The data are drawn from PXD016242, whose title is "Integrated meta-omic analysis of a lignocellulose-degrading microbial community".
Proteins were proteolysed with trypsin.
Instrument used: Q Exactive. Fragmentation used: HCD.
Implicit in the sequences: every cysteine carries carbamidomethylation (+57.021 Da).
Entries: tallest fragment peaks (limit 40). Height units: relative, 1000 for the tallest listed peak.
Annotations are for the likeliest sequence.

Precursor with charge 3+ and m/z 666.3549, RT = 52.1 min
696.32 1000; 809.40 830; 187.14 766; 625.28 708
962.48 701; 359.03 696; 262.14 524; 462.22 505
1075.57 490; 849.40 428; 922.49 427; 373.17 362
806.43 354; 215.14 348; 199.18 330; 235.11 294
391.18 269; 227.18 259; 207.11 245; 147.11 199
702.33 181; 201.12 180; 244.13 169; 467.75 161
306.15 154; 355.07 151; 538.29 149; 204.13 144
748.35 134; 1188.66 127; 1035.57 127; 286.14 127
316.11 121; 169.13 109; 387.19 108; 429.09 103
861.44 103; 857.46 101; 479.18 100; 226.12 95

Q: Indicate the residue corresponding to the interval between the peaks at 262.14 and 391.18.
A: Gap of 129.04 observed, consistent with residue mass 129.04 for glutamate (E).

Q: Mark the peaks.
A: 147.11 = y1, 187.14 = a2, 199.18 = internal IL-CO, 207.11 = internal AY-CO, 215.14 = b2, 227.18 = internal IL, 235.11 = internal AY, 244.13 = y2-H2O, 262.14 = y2, 306.15 = internal AYA, 316.11 = internal AED, 373.17 = y3-H2O, 391.18 = y3, 462.22 = y4, 479.18 = internal YAED, 538.29 = b9²⁺, 625.28 = y5, 696.32 = y6, 702.33 = b6, 809.40 = y7, 849.40 = b7, 922.49 = y8, 962.48 = b8, 1035.57 = y9, 1075.57 = b9, 1188.66 = b10

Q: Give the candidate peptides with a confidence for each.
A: TLEDKDFILLLAYAEDK
Estimated confidence: very strong

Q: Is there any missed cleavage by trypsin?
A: 1 altogether: after K5.

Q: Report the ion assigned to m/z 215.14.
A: The m/z 215.14 peak is b2, meaning the first 2 residues (TL), charge 1+.